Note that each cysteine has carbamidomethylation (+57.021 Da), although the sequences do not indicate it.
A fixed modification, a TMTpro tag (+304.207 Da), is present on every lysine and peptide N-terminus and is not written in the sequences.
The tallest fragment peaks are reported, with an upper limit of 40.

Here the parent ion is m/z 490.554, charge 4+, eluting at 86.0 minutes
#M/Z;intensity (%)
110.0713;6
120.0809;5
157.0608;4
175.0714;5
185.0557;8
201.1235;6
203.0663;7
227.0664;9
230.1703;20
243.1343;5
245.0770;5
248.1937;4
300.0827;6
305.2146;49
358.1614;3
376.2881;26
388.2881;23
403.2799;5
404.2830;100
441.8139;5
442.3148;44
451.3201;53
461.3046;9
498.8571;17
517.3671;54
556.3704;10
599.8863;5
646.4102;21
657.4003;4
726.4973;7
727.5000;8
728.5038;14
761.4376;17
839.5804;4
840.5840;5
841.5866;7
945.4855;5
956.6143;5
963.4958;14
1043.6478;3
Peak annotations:
y1 451.3201
y2++ 442.3148
y3++ 498.8571
y4++ 556.3704
y5++ 599.8863
y6++ 657.4003
b1 404.2830
b2 517.3671
b3 646.4102
b4 761.4376
b6 963.4958
b6-H2O 945.4855
a1 376.2881
internal DS-CO 175.0714
internal DS-H2O 185.0557
internal DS 203.0663
internal ED-H2O 227.0664
internal LE 243.1343
internal ED 245.0770
internal LED 358.1614
whole tag 305.2146
Best match: VLEDSDLKK
Est. probability: 99%
Could also be: none
Elemental formula: C69[13C]21H154N14[15N]6O26; Intensity explained: 76%; Bond coverage: 8 of 8; Organism: Homo sapiens; Observed mass: 1958.187 Da; Residues the ladder does not order: none

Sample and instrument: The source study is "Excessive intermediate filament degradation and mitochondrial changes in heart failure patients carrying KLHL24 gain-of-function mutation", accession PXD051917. The origin of the sample is Homo sapiens. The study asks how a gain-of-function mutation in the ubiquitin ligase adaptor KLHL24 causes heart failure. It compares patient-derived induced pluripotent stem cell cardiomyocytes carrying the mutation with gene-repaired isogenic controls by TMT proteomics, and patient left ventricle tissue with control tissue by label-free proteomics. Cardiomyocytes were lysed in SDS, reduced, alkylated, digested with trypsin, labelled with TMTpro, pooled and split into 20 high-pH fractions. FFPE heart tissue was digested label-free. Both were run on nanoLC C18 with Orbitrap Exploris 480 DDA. For digestion, trypsin was used. Mass spectrometer: Orbitrap Exploris 480. Fragmentation method: HCD.